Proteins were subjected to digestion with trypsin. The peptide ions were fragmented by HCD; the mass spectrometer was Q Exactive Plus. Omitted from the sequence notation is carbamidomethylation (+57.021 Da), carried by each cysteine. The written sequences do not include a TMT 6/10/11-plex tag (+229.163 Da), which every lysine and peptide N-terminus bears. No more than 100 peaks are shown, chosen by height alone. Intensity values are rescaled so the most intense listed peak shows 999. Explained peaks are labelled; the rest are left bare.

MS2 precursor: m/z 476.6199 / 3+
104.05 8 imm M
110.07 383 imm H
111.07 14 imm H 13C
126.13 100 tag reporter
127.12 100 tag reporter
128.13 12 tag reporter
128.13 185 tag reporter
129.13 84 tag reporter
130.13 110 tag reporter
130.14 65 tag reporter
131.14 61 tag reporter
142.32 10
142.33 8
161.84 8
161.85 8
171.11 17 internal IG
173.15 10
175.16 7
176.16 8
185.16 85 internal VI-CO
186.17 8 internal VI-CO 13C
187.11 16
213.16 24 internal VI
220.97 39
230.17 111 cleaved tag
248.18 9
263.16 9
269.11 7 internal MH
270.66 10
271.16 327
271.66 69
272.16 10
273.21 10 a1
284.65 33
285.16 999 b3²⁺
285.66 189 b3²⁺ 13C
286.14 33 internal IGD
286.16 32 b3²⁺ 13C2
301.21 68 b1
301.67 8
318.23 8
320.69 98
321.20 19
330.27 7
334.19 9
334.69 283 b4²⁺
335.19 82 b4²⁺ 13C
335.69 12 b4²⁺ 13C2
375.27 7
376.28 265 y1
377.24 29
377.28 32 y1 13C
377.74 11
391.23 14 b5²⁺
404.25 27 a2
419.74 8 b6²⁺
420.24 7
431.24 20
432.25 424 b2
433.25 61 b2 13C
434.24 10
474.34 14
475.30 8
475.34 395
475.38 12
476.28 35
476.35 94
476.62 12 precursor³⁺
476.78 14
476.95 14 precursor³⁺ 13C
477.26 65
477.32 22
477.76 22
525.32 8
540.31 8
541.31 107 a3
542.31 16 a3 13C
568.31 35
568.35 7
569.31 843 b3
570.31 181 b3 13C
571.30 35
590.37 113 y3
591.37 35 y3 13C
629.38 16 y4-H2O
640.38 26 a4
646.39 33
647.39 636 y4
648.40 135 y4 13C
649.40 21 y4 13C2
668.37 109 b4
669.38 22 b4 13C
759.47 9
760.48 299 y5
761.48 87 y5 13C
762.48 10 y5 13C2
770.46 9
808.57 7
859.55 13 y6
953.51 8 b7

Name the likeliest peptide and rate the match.
AMHVIGDVK - 99%

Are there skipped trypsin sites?
None were missed.

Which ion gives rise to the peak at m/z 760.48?
The identity of the m/z 760.48 peak is y5: the last 5 residues (IGDVK), charge 1+.

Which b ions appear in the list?
b1, b2, b3, b4, b5, b6 and b7.